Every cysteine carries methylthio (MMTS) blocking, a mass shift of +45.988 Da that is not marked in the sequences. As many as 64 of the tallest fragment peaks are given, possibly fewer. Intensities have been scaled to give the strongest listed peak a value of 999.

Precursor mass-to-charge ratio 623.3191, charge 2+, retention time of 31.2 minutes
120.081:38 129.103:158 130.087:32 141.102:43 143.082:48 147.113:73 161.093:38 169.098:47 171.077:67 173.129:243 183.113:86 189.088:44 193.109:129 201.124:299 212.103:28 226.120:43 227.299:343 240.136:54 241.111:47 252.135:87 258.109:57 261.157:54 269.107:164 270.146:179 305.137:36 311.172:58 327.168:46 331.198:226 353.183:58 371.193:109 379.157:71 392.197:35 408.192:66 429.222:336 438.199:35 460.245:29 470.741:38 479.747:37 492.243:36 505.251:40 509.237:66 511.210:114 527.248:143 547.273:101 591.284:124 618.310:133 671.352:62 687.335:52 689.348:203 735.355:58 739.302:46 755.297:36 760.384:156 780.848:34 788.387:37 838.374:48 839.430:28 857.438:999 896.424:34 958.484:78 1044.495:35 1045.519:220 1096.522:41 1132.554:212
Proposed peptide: ISSTPAAASEPSK
Probability: 99%
Calculated mass: 1244.6248 Da | Explained intensity: 67% | Precursor neutral mass: 1244.624 Da
Marked peaks:
- y1, 147.11
- y3, 331.20
- y4, 460.25
- y5, 547.27
- y6, 618.31
- y7, 689.35
- y8, 760.38
- y9, 857.44
- y9^2, 429.22
- y10, 958.48
- y10^2, 479.75
- y11, 1045.52
- y12, 1132.55
- b2, 201.12
- y1-H2O, 129.10
- y1-NH3, 130.09
- y9-H2O, 839.43
- y10-H2O^2, 470.74
- b2-H2O, 183.11
- b3-H2O, 270.15
- b4-H2O, 371.19
- a2, 173.13
- internal PA-CO, 141.10
- internal AA, 143.08
- internal ST-CO, 161.09
- internal PA, 169.10
- internal ST-H2O, 171.08
- internal ST, 189.09
- internal PAA, 240.14
- internal PAAA, 311.17
- internal PAAASE, 527.25

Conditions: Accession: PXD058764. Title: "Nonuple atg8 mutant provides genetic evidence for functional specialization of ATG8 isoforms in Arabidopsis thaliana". Sample: Arabidopsis thaliana. Sample conditions: strain: Col-0; material: seedlings, 7-day-old; extract: streptavidin pull-down of biotinylated proteins, on-bead trypsin digest. Cleavage enzyme: trypsin. Mass spectrometer: Orbitrap Exploris 480. Fragmentation method: HCD.